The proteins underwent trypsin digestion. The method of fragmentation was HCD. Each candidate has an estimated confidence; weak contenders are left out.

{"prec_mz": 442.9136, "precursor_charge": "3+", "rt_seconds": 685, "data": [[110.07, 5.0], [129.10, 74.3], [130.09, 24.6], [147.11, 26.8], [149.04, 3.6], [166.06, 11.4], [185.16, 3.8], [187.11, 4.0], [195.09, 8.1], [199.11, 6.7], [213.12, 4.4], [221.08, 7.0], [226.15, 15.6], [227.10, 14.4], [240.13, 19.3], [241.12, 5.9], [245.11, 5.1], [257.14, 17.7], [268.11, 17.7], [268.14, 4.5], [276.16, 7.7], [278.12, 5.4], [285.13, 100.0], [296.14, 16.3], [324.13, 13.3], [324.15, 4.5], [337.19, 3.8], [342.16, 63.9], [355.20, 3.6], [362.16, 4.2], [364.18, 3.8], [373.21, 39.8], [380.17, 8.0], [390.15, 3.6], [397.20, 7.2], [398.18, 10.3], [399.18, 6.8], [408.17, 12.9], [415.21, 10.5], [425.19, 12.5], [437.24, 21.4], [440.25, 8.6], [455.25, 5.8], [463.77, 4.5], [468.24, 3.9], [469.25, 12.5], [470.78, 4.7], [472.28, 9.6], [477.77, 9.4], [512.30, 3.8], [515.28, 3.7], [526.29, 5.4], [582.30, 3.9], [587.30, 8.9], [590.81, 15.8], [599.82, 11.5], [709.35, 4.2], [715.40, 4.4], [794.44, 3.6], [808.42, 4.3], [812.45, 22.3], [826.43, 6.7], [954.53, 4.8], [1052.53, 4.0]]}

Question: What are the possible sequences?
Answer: {"KEEKPKDVPEK": "99%"}

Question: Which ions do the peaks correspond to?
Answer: 147.11 y1 | 276.16 y2 | 373.21 y3 | 187.11 y3++ | 472.28 y4 | 587.30 y5 | 715.40 y6 | 812.45 y7 | 470.78 y8++ | 599.82 y10++ | 515.28 b4 | 954.53 b8 | 477.77 b8++ | 526.29 b9++ | 590.81 b10++ | 129.10 y1-H2O | 130.09 y1-NH3 | 355.20 y3-H2O | 455.25 y4-NH3 | 794.44 y7-H2O | 240.13 b2-H2O | 241.12 b2-NH3 | 469.25 b8-NH3++ | 582.30 b10-NH3++ | 437.24 p-NH3+++ | 440.25 PKDV internal

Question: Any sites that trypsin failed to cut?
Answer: Yes, 2; the enzyme did not cut after K1 and K6.